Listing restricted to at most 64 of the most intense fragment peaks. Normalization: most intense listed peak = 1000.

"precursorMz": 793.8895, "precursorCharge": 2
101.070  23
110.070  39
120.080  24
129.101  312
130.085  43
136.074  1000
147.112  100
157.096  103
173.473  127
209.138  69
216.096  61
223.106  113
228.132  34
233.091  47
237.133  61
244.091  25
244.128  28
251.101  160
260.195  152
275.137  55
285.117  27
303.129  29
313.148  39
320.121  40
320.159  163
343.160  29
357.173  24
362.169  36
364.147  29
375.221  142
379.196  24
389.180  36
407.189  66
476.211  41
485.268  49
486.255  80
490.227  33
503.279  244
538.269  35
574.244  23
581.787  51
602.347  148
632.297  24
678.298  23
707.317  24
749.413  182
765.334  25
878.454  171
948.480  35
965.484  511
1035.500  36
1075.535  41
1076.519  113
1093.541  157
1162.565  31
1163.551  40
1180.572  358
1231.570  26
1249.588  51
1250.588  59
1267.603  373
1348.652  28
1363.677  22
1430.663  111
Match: GVYSSQSEFVQDLK - 0.99
Modifications: none
Molecular formula: C70H107N17O25
Mass error: +1.3 ppm
Explained intensity: 89%
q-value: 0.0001
Taxon: Labeo rohita
Neutral mass: 1585.764 Da
Marked peaks: 101.070 = immonium Q, 120.080 = immonium F, 129.101 = a2+, 130.085 = y1-NH3+, 136.074 = immonium Y, 147.112 = y1+, 157.096 = b2+, 216.096 = internal SQ, 223.106 = internal YS-CO, 228.132 = internal VQ, 233.091 = internal YS-H2O, 244.091 = internal QD, 251.101 = internal YS, 260.195 = y2+, 285.117 = internal SSQ-H2O, 303.129 = internal SSQ, 320.159 = b3+, 343.160 = internal VQD, 357.173 = internal QDL, 364.147 = internal SEF, 375.221 = y3+, 379.196 = a4+, 389.180 = b4-H2O+, 407.189 = b4+, 476.211 = b5-H2O+, 485.268 = y4-H2O+, 486.255 = y4-NH3+, 490.227 = internal FVQD, 503.279 = y4+, 538.269 = y9-H2O++, 581.787 = y10-H2O++, 602.347 = y5+, 707.317 = y12-NH3++, 749.413 = y6+, 878.454 = y7+, 965.484 = y8+, 1075.535 = y9-H2O+, 1076.519 = y9-NH3+, 1093.541 = y9+, 1162.565 = y10-H2O+, 1163.551 = y10-NH3+, 1180.572 = y10+, 1249.588 = y11-H2O+, 1250.588 = y11-NH3+, 1267.603 = y11+, 1430.663 = y12+

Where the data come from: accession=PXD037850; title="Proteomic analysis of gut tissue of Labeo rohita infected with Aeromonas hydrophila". Sample species: Labeo rohita. Digested with trypsin. Recorded with HCD fragmentation (instrument: Orbitrap Fusion).